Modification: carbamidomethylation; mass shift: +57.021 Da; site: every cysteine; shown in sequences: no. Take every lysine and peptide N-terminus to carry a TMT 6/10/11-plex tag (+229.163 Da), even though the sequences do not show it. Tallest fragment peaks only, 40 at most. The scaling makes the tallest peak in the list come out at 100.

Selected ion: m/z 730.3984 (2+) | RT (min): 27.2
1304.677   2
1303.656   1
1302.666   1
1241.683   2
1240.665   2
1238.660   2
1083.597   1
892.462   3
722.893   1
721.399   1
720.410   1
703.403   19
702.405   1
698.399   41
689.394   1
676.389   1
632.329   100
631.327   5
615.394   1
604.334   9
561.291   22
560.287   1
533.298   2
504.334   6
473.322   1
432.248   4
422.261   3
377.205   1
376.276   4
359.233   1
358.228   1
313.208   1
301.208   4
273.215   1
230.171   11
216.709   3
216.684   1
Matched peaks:
y1 +K 376.276
y2 +Q 504.334
y4 +TD 720.410
y7 +YSL 1083.597
b1 +M(ox) 377.205
y4-H2O 702.405
y7-H2O++ 533.298
b4-CH4SO 676.389
b6-CH4SO 892.462
prec-CH4SO++ 698.399
cleaved tag 230.171
What it could be:
* M(ox)YSLTDQK | moderate

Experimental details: Material from Rattus norvegicus was analysed. Experimental condition: material: adenohypophysis; multiplexed conditions: negative control and GnRH (gonadorelin) treated. Protease: trypsin. The instrument in this experiment was Q Exactive HF; ions were fragmented by HCD.